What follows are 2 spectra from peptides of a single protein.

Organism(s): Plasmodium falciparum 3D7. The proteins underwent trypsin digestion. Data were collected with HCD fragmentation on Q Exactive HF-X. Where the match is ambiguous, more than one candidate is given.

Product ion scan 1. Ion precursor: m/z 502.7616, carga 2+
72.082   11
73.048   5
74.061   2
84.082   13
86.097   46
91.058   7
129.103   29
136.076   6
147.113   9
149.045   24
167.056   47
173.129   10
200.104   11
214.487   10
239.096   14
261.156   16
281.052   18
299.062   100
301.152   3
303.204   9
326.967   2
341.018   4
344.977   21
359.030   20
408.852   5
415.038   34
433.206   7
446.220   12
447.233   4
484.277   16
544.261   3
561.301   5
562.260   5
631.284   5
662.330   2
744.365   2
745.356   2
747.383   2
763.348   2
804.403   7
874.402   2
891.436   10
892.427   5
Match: ISGWKGDNK
Confidence in the match: secure
Fragment ions: 147.113 y1 +K | 261.156 y2 +N | 433.206 y4 +GD | 561.301 y5 +K | 747.383 y6 +W | 804.403 y7 +G | 891.436 y8 +S | 446.220 y8^2 | 744.365 b7 | 129.103 y1-18 | 874.402 y8-17 | 173.129 a2 | 301.152 KGD internal | 84.082 immonium K-17 | 86.097 immonium L/I

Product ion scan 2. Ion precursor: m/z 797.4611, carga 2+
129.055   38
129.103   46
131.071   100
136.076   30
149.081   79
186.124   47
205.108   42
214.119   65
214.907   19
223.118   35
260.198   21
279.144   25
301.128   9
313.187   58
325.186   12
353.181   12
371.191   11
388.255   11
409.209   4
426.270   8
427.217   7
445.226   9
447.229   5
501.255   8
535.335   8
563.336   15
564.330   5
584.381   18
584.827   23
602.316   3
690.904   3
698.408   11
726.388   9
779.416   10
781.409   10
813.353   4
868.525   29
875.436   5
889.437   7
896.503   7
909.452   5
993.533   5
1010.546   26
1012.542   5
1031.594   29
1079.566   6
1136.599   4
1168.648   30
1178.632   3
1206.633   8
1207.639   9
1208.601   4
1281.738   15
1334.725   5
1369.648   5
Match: NVVIHYGINPVQLK
Confidence in the match: secure
Fragment ions: 260.198 y2 +LK | 388.255 y3 +Q | 584.381 y5 +PV | 868.525 y8 +GIN | 1031.594 y9 +Y | 1168.648 y10 +H | 584.827 y10^2 | 1281.738 y11 +I | 690.904 y12^2 +V | 214.119 b2 +NV | 313.187 b3 +V | 426.270 b4 +I | 563.336 b5 +H | 726.388 b6 +Y | 896.503 b8 +GI | 1010.546 b9 +N | 1334.725 b12 +PVQ | 129.103 y1-18 | 186.124 a2 | 535.335 a5 | 301.128 HY internal | 325.186 INP internal | 136.076 immonium Y

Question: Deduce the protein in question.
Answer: Uncharacterized protein (PF3D7_0813400, C0H4U5).

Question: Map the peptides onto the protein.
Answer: NVVIHYGINPVQLK (51-64), ISGWKGDNK (392-400).

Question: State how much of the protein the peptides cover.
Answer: 23 of 659 residues covered (3%).